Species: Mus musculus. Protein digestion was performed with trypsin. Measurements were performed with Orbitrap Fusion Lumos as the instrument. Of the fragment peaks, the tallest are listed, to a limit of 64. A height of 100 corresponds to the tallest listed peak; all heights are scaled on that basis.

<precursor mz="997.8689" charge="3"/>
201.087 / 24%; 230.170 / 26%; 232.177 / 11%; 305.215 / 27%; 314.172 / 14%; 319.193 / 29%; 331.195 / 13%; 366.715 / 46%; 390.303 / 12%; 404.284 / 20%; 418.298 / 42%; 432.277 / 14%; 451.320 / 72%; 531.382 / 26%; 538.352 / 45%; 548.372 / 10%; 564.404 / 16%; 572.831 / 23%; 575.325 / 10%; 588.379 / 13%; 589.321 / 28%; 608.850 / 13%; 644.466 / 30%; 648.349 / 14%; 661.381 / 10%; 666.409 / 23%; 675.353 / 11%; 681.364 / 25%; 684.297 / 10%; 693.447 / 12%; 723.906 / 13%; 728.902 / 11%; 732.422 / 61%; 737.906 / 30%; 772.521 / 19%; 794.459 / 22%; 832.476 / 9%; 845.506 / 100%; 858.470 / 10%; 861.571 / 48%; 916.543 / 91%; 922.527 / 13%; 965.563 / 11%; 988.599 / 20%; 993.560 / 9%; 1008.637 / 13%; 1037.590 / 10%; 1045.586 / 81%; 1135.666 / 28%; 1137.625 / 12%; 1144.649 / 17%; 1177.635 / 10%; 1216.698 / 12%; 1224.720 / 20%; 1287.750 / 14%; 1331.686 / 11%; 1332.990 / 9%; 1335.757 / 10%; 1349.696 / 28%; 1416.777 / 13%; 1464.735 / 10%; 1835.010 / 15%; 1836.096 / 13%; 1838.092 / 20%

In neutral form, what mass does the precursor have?
Multiplying (m/z − 1.00728) by 3 gives a neutral mass of 2990.585 Da.

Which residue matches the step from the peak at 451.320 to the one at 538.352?
The observed gap, 87.032, agrees with the residue mass of serine (S), 87.032.

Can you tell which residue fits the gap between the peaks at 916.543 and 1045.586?
Delta = 129.043; match: glutamate (E) (residue mass 129.043).

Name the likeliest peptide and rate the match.
[TMTpro]-VQEAIAEVAAELNPDGSAQQQSK[TMTpro] (prob. 99%)

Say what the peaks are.
  451.320 y1
  538.352 y2
  666.409 y3
  922.527 y5
  993.560 y6
  1137.625 y8
  1349.696 y10
  675.353 y10(2+)
  404.284 b1
  661.381 b3
  732.422 b4
  845.506 b5
  916.543 b6
  1045.586 b7
  1144.649 b8
  1331.686 y10-H2O
  201.087 int(EA)
  314.172 int(EAI)
  305.215 intact tag

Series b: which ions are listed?
b1, b3, b4, b5, b6, b7 and b8.

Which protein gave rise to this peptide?
Glycerol-3-phosphate acyltransferase 1, mitochondrial (Gpam, Q61586), residues 139 to 161.